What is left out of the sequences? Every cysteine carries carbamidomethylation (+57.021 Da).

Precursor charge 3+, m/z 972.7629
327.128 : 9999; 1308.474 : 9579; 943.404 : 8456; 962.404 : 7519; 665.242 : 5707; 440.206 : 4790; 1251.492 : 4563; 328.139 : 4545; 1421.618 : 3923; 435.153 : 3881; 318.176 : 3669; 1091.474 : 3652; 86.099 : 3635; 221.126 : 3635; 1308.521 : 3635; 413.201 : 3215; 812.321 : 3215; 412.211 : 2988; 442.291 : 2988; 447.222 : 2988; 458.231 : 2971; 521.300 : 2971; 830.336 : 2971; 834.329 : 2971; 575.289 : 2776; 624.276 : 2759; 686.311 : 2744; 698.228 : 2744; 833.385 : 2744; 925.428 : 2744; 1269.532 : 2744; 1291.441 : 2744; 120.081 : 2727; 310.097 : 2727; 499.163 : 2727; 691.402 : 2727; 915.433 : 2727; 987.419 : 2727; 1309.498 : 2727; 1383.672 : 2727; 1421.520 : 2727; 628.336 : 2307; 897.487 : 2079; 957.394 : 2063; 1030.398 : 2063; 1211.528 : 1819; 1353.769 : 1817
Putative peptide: TFFGDDFIPNDILIGCEEEEQENGK
Confidence in the match: 0.90
Other contenders: none
Elemental formula: C127H186N30O47S; Calculated mass: 2915.2807 Da; Error: -4.8 ppm; Matched intensity: 41%; Protein: DNA mismatch repair protein Msh6 (MSH6, P52701); Residues: 1102-1126; Neutral mass: 2915.267 Da; Stretches of unproven order: T1-F7, P9-D11, C16-E17, N23-K25
Peak labels:
86.10  imm(L/I)
120.08  imm(F)
221.13  a2
318.18  y3
327.13  int(PND)
435.15  int(FGDD)
447.22  y4
575.29  y5
686.31  y6-H2O
812.32  b7-H2O
830.34  b7
943.40  b8
962.40  y8
1251.49  y10
1269.53  b11
1308.52  y11

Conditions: Taxonomy: Homo sapiens. The sample: strain: 585A1 induced pluripotent stem cell line; material: cells. The digestion used trypsin. What were the spectra measured on? TripleTOF 5600.